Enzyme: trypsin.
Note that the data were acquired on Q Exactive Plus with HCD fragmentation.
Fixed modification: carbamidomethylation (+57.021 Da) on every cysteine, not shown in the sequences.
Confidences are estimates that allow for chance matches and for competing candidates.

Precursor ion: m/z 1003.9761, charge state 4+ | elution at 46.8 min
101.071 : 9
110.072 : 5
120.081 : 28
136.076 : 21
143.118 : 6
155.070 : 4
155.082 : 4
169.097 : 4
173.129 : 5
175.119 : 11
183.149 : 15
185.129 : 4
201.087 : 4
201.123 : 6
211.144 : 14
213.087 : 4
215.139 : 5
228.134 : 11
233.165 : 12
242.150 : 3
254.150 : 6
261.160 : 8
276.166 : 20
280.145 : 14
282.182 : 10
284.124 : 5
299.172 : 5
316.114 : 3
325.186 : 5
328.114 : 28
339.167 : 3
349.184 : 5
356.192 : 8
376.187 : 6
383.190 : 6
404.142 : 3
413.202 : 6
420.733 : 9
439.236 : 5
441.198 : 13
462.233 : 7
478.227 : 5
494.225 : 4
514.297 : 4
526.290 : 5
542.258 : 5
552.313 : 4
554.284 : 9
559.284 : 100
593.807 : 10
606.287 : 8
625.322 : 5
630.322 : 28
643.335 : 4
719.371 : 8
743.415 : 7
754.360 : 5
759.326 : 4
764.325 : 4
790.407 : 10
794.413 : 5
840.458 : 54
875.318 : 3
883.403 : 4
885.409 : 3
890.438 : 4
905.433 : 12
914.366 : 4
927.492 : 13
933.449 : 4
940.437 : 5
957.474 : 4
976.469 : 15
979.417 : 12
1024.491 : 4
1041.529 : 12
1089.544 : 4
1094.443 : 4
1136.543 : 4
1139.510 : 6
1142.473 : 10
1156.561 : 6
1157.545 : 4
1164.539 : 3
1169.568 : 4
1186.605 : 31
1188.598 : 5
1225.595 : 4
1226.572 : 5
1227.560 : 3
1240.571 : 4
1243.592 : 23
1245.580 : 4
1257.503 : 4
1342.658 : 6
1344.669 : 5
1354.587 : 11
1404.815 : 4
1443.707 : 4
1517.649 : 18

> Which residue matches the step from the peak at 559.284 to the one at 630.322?
Spacing 71.038 -> alanine (A), residue mass 71.037.

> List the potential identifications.
FLDPAVHEDDTNYPDDLLAEEGLTVSDNSPLAPGETR
Confidence in the match: 90%

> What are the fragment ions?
{"559.284": "y5", "840.458": "y8", "630.322": "y6", "328.114": "internal-PDD", "120.081": "imm. F", "1243.592": "y12", "136.076": "imm. Y", "276.166": "y2", "1517.649": "b13", "183.149": "internal-PL-CO", "211.144": "internal-PL", "280.145": "y5 2+", "927.492": "y9", "441.198": "internal-PDDL", "1041.529": "y10", "979.417": "b17 2+", "233.165": "a2", "175.119": "y1", "1354.587": "b12", "282.182": "internal-PLA", "420.733": "y8 2+", "554.284": "internal-PDDLL", "261.160": "b2", "743.415": "y7", "462.233": "y4", "376.187": "b3", "1156.561": "y11", "1342.658": "y13", "1139.510": "b10", "383.190": "internal-DPAV", "201.123": "internal-TV", "542.258": "y5-NH3", "110.072": "imm. H", "1226.572": "y12-NH3", "625.322": "internal-PDDLLA", "215.139": "internal-LT", "284.124": "internal-DPA", "173.129": "internal-TV-CO", "1225.595": "y12-H2O", "759.326": "b13 2+", "201.087": "internal-AE", "1443.707": "y14", "213.087": "internal-DP", "914.366": "b16-NH3 2+", "169.097": "internal-PA", "185.129": "internal-LA", "155.082": "internal-PG", "404.142": "internal-SDNS", "316.114": "internal-EEG"}

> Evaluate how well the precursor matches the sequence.
The computed m/z is 1003.9697; the error is therefore +6.4 ppm.